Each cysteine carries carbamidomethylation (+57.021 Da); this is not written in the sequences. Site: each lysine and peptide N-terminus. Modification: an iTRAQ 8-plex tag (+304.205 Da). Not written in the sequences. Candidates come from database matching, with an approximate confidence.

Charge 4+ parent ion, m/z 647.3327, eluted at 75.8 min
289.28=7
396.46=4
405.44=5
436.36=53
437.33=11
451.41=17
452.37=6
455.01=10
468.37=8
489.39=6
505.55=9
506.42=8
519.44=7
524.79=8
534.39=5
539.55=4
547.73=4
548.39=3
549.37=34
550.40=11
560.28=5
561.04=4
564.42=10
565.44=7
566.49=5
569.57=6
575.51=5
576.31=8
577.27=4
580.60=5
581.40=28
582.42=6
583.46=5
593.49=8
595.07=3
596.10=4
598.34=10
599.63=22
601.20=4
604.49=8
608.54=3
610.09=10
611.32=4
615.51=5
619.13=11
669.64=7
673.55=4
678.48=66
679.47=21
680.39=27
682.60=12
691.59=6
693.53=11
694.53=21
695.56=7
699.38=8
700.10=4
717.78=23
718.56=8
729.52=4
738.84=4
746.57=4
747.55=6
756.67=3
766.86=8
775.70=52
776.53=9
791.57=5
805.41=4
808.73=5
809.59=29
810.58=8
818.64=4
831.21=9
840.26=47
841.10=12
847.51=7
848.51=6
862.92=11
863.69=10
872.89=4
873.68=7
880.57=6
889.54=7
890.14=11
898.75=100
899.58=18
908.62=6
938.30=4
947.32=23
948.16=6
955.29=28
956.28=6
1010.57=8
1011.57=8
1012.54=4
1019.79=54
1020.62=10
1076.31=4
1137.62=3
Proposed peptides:
1. YLIDVEGM[Oxidation]RPDDAIELFNR [0.99]
Formula: C107[13C]7H180N29[15N]O36S | Cleavages seen: 13 of 18 | Precursor neutral mass: 2585.302 Da
Ion assignments: y2 (289.28) | y3 (436.36) | y3 M+1 (437.33) | b5++ (455.01) | b1 (468.37) | y4 (549.37) | y4 M+1 (550.40) | b2 (581.40) | b2 M+1 (582.42) | y15+++ (593.49) | y11++ (673.55) | y5 (678.48) | y5 M+1 (679.47) | b3 (694.53) | b3 M+1 (695.56) | y13++ (775.70) | b4 (809.59) | b4 M+1 (810.58) | y14++ (840.26) | b12++ (862.92) | b13++ (898.75) | b5 (908.62) | y16++ (947.32) | b14++ (955.29) | b15-H2O++ (1010.57) | b15++ (1019.79)

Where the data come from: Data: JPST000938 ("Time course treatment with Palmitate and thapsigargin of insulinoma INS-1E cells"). The origin of the sample is Rattus rattus. Sample conditions: material: INS-1E insulinoma cells; strain: INS-1E. The digesting enzyme was trypsin. Spectra were recorded on LTQ Orbitrap Velos using CID fragmentation. The fragment scans are low resolution (about ±0.5 m/z).